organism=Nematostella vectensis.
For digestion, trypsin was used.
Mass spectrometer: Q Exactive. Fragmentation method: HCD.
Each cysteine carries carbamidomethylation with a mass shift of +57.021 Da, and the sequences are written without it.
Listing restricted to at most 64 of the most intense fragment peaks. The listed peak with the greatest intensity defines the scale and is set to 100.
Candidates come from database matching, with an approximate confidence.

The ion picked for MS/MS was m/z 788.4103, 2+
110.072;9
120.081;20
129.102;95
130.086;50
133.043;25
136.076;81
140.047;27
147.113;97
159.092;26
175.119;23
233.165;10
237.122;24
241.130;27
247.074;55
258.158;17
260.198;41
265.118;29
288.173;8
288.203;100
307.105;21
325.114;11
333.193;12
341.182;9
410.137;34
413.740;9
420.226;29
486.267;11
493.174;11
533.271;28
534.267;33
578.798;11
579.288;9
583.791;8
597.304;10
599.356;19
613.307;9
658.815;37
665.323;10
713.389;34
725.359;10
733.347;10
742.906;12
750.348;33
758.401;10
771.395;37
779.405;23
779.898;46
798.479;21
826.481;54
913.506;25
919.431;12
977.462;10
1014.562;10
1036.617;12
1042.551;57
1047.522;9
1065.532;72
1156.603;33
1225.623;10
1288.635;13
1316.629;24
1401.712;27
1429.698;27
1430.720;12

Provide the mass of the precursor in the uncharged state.
1574.806 Da, found by subtracting 1.00728 from the m/z and multiplying the difference by 2.

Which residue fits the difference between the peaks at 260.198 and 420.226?
A difference of 160.028 is observed; it matches cysteine (C) with carbamidomethylation, residue mass 160.031.

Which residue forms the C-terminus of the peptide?
Lysine (K)

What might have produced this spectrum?
TRVELNISENCLK
Confidence: 99%

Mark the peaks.
129.102 y1-H2O, 130.086 y1-NH3, 133.043 Imm-C(cam), 147.113 y1, 241.130 b2-NH3, 258.158 b2, 260.198 y2, 413.740 b7++, 420.226 y3, 486.267 b4, 534.267 y4, 578.798 b10++, 599.356 b5, 658.815 b11++, 713.389 b6, 750.348 y6, 779.405 parent-H2O++, 779.898 parent-NH3++, 798.479 a7, 826.481 b7, 913.506 b8, 977.462 y8, 1014.562 a9, 1042.551 b9, 1156.603 b10, 1288.635 a11, 1316.629 b11, 1401.712 a12, 1429.698 b12